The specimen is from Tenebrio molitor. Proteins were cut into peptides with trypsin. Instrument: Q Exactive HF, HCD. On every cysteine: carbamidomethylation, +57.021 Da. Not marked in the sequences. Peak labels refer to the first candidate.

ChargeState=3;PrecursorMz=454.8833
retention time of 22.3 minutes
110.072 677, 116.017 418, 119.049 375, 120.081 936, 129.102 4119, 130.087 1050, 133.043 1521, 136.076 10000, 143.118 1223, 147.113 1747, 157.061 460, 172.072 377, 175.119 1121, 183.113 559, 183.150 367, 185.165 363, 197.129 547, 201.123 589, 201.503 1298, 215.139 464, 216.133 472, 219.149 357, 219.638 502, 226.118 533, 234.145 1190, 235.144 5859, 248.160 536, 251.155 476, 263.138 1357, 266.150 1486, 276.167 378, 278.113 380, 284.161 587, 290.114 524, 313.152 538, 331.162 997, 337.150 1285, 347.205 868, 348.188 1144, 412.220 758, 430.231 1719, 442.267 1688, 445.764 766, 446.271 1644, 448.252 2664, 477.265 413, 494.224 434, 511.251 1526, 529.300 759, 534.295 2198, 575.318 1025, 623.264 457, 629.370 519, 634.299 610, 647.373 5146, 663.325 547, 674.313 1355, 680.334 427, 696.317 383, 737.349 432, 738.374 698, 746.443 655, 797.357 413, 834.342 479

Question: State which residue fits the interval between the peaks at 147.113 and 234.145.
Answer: Gap: 87.032 | Match: serine (S) | Residue mass: 87.032

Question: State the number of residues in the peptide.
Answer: It contains 11 residues.

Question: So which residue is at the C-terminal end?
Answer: Lysine (K)

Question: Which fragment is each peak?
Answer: y1+ at 147.113, y2+ at 234.145, y3+ at 348.188, y4+ at 511.251, y5+ at 674.313, y6+ at 834.342, b3+ at 331.162, b4+ at 430.231, b5+ at 529.300, y1-H2O+ at 129.102, y1-NH3+ at 130.087, y2-H2O+ at 216.133, y4-NH3+ at 494.224, b3-H2O+ at 313.152, b4-H2O+ at 412.220, internal DKVV at 442.267, immonium C(cam) at 133.043, immonium Y at 136.076

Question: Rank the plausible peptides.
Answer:
1. SDKVVCYYNSK (confidence 0.99)

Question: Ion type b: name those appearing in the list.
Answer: b3, b4 and b5.

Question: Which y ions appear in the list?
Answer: y1, y2, y3, y4, y5 and y6.